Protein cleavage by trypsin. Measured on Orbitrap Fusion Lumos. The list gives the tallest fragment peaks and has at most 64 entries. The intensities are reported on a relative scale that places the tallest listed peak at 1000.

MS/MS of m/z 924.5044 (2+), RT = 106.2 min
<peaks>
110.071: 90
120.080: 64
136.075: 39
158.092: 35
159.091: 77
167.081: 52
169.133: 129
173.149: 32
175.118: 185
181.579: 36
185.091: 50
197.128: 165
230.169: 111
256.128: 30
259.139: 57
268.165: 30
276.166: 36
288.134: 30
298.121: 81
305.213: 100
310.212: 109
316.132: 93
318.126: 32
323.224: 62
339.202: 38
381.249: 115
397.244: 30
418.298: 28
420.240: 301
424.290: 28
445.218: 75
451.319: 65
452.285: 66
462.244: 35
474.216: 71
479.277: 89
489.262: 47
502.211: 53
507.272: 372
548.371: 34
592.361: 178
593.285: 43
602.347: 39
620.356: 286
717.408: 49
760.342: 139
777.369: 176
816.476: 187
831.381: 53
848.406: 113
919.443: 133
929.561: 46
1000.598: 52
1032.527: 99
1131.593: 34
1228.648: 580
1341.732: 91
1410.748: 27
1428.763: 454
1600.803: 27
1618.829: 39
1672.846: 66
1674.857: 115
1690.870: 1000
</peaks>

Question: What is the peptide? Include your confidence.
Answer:
#1 (tmtpro)-DSLPVIAAPSMWTR (confidence 0.99)

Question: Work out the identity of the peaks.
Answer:
158.092	y1-NH3
159.091	immonium W
167.081	int. PS-H2O
169.133	int. PV-CO
175.118	y1
185.091	int. PS
197.128	int. PV
256.128	int. APS
259.139	y2-NH3
276.166	y2
288.134	int. WT
298.121	int. PSM-H2O
305.213	intact tag
310.212	int. LPV
316.132	int. PSM
318.126	int. MW
381.249	int. PVIA
397.244	int. SLPV
420.240	b1
445.218	y3-NH3
452.285	int. PVIAA
462.244	y3
479.277	a2
489.262	b2-H2O
502.211	int. PSMW
507.272	b2
592.361	a3
593.285	y4
602.347	b3-H2O
620.356	b3
717.408	b4
760.342	y6-NH3
777.369	y6
816.476	b5
831.381	y7-NH3
848.406	y7
919.443	y8
929.561	b6
1000.598	b7
1032.527	y9
1131.593	y10
1228.648	y11
1341.732	y12
1410.748	y13-H2O
1428.763	y13

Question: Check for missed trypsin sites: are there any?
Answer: Zero.

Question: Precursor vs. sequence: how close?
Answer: Compared with the calculated m/z (924.5041), the error amounts to +0.4 ppm.

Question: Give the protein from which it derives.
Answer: Golgi resident protein GCP60 (Acbd3, Q8BMP6), residues 361 to 374.